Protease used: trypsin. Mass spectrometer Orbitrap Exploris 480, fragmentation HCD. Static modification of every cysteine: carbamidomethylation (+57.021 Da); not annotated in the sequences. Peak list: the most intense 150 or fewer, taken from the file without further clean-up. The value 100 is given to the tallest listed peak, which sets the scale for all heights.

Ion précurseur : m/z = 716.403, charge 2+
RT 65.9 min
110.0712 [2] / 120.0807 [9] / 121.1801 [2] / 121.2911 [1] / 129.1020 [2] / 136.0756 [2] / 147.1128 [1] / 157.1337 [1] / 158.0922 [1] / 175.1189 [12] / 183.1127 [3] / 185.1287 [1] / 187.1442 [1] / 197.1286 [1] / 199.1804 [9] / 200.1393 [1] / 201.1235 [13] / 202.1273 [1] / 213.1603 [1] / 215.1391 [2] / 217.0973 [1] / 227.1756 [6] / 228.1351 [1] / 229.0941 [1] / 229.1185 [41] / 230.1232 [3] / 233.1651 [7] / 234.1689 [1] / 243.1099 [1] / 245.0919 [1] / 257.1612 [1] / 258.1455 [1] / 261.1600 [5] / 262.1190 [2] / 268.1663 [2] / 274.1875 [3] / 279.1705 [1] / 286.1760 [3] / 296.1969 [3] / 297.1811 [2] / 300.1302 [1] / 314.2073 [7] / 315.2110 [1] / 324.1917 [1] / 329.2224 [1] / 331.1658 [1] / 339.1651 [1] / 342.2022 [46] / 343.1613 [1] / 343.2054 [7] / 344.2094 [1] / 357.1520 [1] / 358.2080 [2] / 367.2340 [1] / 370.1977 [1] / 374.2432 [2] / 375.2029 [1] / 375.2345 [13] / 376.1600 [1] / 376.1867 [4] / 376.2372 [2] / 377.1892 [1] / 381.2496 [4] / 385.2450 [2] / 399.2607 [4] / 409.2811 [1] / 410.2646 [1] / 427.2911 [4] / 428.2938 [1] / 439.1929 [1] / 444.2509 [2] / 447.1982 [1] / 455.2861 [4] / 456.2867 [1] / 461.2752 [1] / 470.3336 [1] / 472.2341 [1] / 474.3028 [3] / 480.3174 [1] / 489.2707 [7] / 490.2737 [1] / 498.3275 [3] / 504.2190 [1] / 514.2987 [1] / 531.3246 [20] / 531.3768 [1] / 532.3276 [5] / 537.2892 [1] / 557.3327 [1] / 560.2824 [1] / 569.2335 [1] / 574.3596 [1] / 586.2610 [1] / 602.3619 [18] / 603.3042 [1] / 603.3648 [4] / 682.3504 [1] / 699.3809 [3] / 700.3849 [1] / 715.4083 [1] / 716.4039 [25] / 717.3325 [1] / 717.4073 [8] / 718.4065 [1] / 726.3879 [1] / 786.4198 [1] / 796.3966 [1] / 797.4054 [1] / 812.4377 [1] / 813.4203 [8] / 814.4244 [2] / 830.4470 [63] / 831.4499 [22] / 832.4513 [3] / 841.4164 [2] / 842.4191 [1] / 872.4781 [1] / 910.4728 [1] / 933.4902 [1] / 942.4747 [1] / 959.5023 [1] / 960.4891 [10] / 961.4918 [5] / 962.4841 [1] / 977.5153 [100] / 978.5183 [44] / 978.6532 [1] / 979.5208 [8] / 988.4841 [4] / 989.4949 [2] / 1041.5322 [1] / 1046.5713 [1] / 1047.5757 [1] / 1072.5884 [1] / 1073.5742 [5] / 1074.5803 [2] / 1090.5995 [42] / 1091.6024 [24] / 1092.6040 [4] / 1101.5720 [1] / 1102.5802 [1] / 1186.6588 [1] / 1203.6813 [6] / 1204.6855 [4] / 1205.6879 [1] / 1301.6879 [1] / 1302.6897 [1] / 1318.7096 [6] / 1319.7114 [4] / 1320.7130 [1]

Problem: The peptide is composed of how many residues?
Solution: The peptide is 13 residues long.

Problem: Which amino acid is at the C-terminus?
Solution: R, that is, arginine.

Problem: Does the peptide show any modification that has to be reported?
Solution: No, none.

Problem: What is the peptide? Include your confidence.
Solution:
  IDILFNNAGVTVR, confident, 99%

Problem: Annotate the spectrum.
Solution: 120.0807 = immonium F | 158.0922 = y1-NH3 | 175.1189 = y1 | 199.1804 = internal IL-CO | 201.1235 = a2 | 202.1273 = a2 isotope | 227.1756 = internal IL | 228.1351 = internal AGV | 229.0941 = internal NN | 229.1185 = b2 | 230.1232 = b2 isotope | 233.1651 = internal LF-CO | 234.1689 = internal LF-CO isotope | 243.1099 = internal NAG | 257.1612 = y2-NH3 | 258.1455 = internal GVT | 261.1600 = internal LF | 262.1190 = internal FN | 274.1875 = y2 | 300.1302 = internal NNA | 314.2073 = a3 | 315.2110 = a3 isotope | 324.1917 = b3-H2O | 342.2022 = b3 | 343.2054 = b3 isotope | 344.2094 = b3 2nd isotope | 357.1520 = internal NNAG | 358.2080 = y3-NH3 | 374.2432 = internal ILF | 375.2029 = internal LFN | 375.2345 = y3 | 376.1600 = internal FNN | 376.2372 = y3 isotope | 427.2911 = a4 | 428.2938 = a4 isotope | 447.1982 = internal FNNA | 455.2861 = b4 | 456.2867 = b4 isotope | 474.3028 = y4 | 489.2707 = internal DILF | 490.2737 = internal DILF isotope | 514.2987 = y5-NH3 | 531.3246 = y5 | 532.3276 = y5 isotope | 537.2892 = y10-NH3 2+ | 716.4039 = precursor 2+ | 813.4203 = b7-NH3 | 814.4244 = b7-NH3 isotope | 830.4470 = b7 | 831.4499 = b7 isotope | 832.4513 = b7 2nd isotope | 959.5023 = y9-H2O | 960.4891 = y9-NH3 | 961.4918 = y9-NH3 isotope | 977.5153 = y9 | 978.5183 = y9 isotope | 979.5208 = y9 2nd isotope | 1072.5884 = y10-H2O | 1073.5742 = y10-NH3 | 1074.5803 = y10-NH3 isotope | 1090.5995 = y10 | 1091.6024 = y10 isotope | 1092.6040 = y10 2nd isotope | 1186.6588 = y11-NH3 | 1203.6813 = y11 | 1204.6855 = y11 isotope | 1205.6879 = y11 2nd isotope | 1301.6879 = y12-NH3 | 1302.6897 = y12-NH3 isotope | 1318.7096 = y12 | 1319.7114 = y12 isotope | 1320.7130 = y12 2nd isotope

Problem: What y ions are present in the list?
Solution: y1, y2, y3, y4, y5, y9, y10, y11 and y12.

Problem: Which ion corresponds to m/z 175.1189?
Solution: The peak at m/z 175.1189 belongs to y1, i.e. the last residue (R), charge 1+.

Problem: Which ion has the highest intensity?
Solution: The identity of the m/z 977.5153 peak is y9: the last 9 residues (FNNAGVTVR), charge 1+.

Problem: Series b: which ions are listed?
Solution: b2, b3, b4 and b7.